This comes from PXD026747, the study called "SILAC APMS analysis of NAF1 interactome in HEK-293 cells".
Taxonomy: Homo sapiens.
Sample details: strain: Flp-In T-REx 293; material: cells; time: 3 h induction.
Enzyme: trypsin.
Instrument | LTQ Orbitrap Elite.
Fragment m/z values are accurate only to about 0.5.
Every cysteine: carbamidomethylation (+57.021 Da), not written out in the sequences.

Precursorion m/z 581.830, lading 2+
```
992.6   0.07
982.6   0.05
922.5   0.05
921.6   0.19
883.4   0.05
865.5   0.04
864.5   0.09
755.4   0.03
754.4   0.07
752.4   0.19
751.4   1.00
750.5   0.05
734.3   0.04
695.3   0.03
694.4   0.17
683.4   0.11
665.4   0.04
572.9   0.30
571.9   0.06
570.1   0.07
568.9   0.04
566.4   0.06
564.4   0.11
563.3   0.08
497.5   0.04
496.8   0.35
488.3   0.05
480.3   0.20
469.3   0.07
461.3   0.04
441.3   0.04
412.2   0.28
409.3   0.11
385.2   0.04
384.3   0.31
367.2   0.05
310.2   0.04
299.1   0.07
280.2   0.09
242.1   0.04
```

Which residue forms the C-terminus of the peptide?
That is arginine (R).

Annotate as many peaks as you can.
y2 +VR(+6) (280.2), y3 +E (409.3), y4 +A (480.3), y6 +DV (694.4), y7 +G (751.4), y8 +L (864.5), y9 +G (921.6), y9²⁺ (461.3), y10 +A (992.6), y10²⁺ (496.8), b3 +GLA (242.1), b4 +G (299.1), b5 +L (412.2), b6 +G (469.3), b8 +DV (683.4), b9 +A (754.4), b10 +E (883.4), b11 +V (982.6), y7-NH3 (734.3), y7-H2O²⁺ (367.2), b7-H2O (566.4), b8-H2O (665.4), a5 (384.3), a6 (441.3), p-H2O²⁺ (572.9), y6 iso1 (695.3), y7 iso1 (752.4), b9 iso1 (755.4), y9 iso1 (922.5)

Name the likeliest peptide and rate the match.
GLAGLGDVAEVR(+6)
Match confidence: almost certain, 99%
Not ruled out: none

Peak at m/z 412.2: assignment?
m/z 412.2 is assigned as b5, that is, the first 5 residues (GLAGL), charge 1+.